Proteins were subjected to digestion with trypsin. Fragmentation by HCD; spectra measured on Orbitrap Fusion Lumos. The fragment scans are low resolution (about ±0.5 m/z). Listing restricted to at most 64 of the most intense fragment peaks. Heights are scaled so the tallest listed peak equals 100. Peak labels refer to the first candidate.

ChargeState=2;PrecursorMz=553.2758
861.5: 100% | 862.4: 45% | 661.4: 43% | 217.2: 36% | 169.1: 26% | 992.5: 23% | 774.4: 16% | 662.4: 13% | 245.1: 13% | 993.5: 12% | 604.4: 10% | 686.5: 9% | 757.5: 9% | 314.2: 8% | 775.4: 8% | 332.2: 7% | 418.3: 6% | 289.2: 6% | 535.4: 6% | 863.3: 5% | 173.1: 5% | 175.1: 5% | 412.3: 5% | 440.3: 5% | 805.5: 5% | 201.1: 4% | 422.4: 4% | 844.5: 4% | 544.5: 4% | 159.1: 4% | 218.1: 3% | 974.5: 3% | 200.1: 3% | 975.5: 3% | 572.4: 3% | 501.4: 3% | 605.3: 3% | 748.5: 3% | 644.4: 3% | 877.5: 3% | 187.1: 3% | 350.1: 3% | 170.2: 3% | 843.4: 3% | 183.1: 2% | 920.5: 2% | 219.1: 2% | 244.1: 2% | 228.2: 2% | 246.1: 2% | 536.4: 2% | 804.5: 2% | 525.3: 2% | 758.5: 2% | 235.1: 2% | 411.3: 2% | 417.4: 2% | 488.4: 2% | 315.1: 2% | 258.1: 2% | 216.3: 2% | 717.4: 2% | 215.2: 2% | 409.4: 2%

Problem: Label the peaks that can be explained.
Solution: 159.1 Imm-W, 175.1 y1, 217.2 a2, 245.1 b2, 289.2 y2, 314.2 b3-H2O, 332.2 b3, 418.3 y3, 604.4 y4, 605.3 y4 M+1, 644.4 y5-NH3, 661.4 y5, 662.4 y5 M+1, 757.5 y6-NH3, 758.5 y6-NH3 M+1, 774.4 y6, 775.4 y6 M+1, 843.4 y7-H2O, 844.5 y7-NH3, 861.5 y7, 862.4 y7 M+1, 974.5 y8-H2O, 992.5 y8, 993.5 y8 M+1

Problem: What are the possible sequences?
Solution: IMSLGWENR
How sure: almost certain, 99%